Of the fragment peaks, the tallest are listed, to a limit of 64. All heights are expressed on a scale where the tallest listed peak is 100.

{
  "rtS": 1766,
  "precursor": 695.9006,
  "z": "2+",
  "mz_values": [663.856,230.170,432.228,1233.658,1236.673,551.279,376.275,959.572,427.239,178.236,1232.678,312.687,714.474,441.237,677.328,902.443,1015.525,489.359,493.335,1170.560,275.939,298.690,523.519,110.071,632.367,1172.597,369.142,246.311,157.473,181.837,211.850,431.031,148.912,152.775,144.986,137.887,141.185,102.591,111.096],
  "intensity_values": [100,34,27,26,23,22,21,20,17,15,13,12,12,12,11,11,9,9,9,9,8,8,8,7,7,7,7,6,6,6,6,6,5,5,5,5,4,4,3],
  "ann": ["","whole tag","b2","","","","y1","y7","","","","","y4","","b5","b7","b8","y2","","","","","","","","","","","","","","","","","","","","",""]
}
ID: [+229.1629]-SDTSGPQIK[+229.1629] (very strong)
Modifications: a TMT 6/10/11-plex tag on the N-terminus and a TMT 6/10/11-plex tag on K9
Backbone bonds with an ion: 4 of 8
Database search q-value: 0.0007
From protein: Nuclear migration protein nudC (NUDC, A0ABI8A7A7)
Protein positions: 97-105
Taxon: Felis catus
Order taken from the database: S1-D2, T3-G5, P6-Q7

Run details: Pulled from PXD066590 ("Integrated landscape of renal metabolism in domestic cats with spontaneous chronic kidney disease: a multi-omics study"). The sample derives from Felis catus. Sample conditions: material: kidney cortex. The protease used was trypsin. Source instrument: Orbitrap Fusion Lumos.